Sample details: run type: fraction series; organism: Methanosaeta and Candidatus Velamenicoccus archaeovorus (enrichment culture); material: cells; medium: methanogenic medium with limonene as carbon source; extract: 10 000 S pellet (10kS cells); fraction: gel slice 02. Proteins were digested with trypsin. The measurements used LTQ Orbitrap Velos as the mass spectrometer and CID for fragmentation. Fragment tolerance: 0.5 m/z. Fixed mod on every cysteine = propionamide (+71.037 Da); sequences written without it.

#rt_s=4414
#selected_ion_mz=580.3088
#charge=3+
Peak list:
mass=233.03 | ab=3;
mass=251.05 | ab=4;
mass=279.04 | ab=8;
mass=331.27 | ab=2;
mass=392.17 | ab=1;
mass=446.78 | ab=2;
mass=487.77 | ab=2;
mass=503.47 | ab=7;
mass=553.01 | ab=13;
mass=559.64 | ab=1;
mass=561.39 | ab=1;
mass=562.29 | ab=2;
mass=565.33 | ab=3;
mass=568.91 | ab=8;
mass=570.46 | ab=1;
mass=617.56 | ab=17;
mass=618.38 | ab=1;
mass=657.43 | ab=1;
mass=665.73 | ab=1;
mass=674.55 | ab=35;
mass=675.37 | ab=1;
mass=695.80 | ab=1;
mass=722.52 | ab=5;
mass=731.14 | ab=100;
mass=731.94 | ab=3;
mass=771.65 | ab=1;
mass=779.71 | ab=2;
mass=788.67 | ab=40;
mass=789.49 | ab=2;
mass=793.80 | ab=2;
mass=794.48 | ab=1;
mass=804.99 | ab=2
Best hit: YDLNEVILAYVDRR - very high
Elemental formula: C78H123N21O24; Monoisotopic mass: 1737.9050 Da; Share of listed intensity explained: 82%; Cleavages seen: 7 of 13; Neutral mass: 1737.905 Da
Identified fragments:
mz,ion
251.05,a2
279.04,b2
446.78,y7²⁺
487.77,y12³⁺
503.47,y8²⁺
553.01,y9²⁺
617.56,y10²⁺
674.55,y11²⁺
731.14,y12²⁺
788.67,y13²⁺